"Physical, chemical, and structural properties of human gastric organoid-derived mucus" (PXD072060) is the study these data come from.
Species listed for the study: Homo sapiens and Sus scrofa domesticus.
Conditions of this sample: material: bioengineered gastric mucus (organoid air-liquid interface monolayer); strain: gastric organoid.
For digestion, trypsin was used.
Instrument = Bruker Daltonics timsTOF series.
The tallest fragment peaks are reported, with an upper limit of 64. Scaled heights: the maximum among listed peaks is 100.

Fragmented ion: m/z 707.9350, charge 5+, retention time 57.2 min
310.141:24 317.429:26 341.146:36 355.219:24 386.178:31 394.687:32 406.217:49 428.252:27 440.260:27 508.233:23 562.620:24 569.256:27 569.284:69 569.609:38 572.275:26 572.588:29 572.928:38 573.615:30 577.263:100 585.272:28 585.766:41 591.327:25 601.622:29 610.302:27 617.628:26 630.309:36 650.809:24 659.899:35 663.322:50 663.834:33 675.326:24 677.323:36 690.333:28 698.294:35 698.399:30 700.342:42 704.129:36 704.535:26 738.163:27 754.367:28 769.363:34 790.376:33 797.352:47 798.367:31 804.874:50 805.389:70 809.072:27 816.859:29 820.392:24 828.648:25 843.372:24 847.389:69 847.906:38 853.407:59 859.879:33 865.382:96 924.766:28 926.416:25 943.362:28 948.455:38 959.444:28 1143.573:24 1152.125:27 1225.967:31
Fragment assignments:
m/z 406.217: y3
m/z 816.859: y14(2+)
m/z 865.382: y15(2+)
m/z 577.263: y15(3+)
m/z 569.256: b5
m/z 698.294: b6
m/z 797.352: b7
m/z 926.416: b8
m/z 585.272: b10(2+)
m/z 677.323: b12(2+)
m/z 790.376: b14(2+)
m/z 847.389: b15(2+)
m/z 1143.573: b21(2+)
m/z 924.766: b25(3+)
m/z 769.363: a7
m/z 704.535: parent-NH3(5+)
m/z 341.146: internal PEN
m/z 428.252: internal KDAI
Possible sequences:
#1 SHC[Carbamidomethyl]IAEVEKDAIPENLPPLTADFAEDKDVC[Carbamidomethyl]K with an aluminium ion in place of three protons (+23.958 Da) (unlocalised)	about even